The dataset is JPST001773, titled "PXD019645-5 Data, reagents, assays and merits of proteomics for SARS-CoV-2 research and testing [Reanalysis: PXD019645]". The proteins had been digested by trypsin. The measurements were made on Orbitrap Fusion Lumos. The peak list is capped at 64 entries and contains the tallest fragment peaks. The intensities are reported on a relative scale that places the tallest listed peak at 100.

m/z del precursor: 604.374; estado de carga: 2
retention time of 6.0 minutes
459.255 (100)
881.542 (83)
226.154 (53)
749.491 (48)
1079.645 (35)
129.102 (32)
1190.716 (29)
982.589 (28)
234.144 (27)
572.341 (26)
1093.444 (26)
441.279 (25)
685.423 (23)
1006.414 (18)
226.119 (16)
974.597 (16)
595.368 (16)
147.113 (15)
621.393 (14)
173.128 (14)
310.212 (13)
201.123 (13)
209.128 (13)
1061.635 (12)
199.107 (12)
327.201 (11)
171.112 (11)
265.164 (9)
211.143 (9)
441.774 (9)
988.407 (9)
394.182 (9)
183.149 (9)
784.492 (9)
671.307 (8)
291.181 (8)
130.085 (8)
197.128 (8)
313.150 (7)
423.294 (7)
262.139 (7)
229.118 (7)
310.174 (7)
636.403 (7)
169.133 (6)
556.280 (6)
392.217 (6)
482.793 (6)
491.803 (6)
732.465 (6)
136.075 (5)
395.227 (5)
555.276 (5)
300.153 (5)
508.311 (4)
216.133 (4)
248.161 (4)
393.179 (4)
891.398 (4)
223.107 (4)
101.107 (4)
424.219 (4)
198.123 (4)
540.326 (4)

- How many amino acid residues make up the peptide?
  Its length is 11 residues.

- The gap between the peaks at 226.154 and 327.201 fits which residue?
  Subtraction gives 101.047, which matches the residue mass of threonine (T) (101.048).

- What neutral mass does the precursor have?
  1206.733 Da, found by subtracting 1.00728 from the m/z and multiplying the difference by 2.

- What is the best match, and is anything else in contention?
  KPTPVLLPQSK
Reliability: 0.99
Not ruled out: none

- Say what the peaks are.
  101.107 a1
129.102 y1-H2O
130.085 y1-NH3
147.113 y1
169.133 PV-CO internal
171.112 PT-CO internal
183.149 LP-CO internal
197.128 PV internal
198.123 PQ-CO internal
199.107 PT internal
209.128 b2-NH3
211.143 LP internal
216.133 y2-H2O
226.119 PQ internal
226.154 b2
234.144 y2
310.174 b3-NH3
310.212 PVL internal
313.150 PQS internal
327.201 b3
395.227 PTPV internal
423.294 PVLL internal
441.279 y8++
459.255 y4
482.793 y9-H2O++
491.803 y9++
508.311 PTPVL internal
540.326 y10++
572.341 y5
595.368 precursor-H2O++
621.393 PTPVLL internal
636.403 b6
685.423 y6
732.465 b7-NH3
749.491 b7
784.492 y7
881.542 y8
974.597 b9
982.589 y9
1061.635 b10
1079.645 y10

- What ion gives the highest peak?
  Ion y4 is the peak at m/z 459.255: the last 4 residues (PQSK), charge 1+.

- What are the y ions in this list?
  y1, y2, y4, y5, y6, y7, y8, y9 and y10.

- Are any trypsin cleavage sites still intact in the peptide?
  None.

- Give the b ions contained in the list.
  b2, b3, b6, b7, b9 and b10.